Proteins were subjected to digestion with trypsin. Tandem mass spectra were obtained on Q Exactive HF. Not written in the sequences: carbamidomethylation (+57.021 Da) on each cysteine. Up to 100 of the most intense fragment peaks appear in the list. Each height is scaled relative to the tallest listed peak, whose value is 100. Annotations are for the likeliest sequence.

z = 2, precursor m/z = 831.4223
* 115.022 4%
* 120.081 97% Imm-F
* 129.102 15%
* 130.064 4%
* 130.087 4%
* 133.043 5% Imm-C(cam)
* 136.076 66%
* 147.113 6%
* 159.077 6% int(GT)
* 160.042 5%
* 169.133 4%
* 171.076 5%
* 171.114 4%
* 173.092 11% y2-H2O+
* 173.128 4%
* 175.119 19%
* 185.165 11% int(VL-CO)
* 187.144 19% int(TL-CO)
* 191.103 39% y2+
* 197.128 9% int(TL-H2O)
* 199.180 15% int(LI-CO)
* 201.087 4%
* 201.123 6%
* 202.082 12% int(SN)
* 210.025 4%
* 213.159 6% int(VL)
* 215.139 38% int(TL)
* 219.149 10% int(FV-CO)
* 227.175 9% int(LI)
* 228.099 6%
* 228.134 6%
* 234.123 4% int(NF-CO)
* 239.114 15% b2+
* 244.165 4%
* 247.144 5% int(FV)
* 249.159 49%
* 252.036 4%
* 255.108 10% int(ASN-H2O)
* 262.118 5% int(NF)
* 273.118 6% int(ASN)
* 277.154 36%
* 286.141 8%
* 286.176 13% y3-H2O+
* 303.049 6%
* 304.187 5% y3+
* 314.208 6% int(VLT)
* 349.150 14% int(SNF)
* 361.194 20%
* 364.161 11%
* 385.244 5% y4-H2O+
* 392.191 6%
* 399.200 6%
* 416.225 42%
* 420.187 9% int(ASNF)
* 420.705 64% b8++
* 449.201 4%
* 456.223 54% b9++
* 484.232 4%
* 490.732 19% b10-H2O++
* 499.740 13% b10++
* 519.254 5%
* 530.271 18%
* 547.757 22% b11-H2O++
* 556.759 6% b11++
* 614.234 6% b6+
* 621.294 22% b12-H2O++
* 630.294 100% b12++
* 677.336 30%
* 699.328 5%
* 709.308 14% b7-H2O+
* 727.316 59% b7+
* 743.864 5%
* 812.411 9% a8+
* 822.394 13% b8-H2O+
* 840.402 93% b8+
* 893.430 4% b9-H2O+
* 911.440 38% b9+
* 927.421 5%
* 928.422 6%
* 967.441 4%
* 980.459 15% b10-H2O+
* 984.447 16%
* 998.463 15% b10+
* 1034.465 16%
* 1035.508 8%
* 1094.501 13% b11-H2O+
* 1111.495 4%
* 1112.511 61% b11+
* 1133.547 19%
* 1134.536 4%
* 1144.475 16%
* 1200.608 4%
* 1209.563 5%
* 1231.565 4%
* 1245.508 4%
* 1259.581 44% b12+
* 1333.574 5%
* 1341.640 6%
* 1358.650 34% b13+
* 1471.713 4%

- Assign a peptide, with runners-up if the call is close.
  HTCGGTLIASNFVLTA
ID confidence: almost certain